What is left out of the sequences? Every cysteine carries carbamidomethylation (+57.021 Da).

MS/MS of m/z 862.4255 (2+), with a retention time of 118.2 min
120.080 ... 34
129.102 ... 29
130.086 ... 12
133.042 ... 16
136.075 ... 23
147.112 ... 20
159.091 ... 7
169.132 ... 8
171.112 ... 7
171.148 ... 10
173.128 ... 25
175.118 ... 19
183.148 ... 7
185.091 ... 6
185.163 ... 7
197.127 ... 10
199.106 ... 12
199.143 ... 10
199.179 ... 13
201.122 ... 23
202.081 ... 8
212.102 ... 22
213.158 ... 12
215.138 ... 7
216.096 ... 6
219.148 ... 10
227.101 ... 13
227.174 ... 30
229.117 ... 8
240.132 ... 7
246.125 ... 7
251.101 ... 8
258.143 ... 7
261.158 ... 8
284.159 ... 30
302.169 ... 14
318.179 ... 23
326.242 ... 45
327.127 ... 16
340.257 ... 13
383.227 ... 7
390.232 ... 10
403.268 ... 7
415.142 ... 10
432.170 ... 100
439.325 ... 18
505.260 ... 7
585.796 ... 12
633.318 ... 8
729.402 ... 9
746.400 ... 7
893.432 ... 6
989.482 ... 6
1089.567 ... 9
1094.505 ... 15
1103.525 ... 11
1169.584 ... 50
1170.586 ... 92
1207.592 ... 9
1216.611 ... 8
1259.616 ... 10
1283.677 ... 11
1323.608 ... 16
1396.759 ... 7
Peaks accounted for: 129.10 [y1-H2O], 130.09 [y1-NH3], 136.08 [imm Y], 147.11 [y1], 215.14 [a2], 390.23 [y4], 505.26 [y5], 633.32 [y6], 746.40 [y7], 989.48 [y9]
Putative peptide: ELELSYNELQDSGVK (0.90)
Modified residues: none
Formula: C74H118N18O29
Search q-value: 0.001

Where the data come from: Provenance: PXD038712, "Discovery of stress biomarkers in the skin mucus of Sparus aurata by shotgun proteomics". Sample origin: Sparus aurata. The sample: material: skin mucus; treatment: hypoxia. Proteolytic enzyme: trypsin. Spectra from Q Exactive.